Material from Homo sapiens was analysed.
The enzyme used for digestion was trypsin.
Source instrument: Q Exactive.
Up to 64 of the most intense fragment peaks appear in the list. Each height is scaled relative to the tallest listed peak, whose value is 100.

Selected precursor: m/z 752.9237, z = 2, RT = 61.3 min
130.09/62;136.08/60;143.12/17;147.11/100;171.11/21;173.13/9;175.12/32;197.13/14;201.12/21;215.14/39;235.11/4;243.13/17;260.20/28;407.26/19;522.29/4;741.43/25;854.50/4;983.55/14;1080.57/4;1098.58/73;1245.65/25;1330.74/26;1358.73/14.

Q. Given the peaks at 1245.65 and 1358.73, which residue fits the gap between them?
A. Between the peaks lies a gap of 113.08, matching leucine or isoleucine (L/I), for which the residue mass is 113.08.

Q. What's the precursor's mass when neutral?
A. From (m/z − 1.00728) × 2 we get 1503.833 Da.

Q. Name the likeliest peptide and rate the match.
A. ELVRKDLQ(deam)N(deam)FLK
Probability: 98%
Could also be: none close

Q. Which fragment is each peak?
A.
147.11: y1
260.20: y2
407.26: y3
522.29: y4
243.13: b2
741.43: b6
854.50: b7
983.55: b8
1098.58: b9
1245.65: b10
1358.73: b11
130.09: y1-NH3
1080.57: b9-H2O
215.14: a2
1330.74: a11

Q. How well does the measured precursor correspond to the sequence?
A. Since the calculated m/z is 752.9221, the error works out to +2.1 ppm.

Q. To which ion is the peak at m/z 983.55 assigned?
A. The signal at m/z 983.55 is annotated b8: the first 8 residues (ELVRKDLQ), charge 1+.

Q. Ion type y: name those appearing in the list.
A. y1, y2, y3 and y4.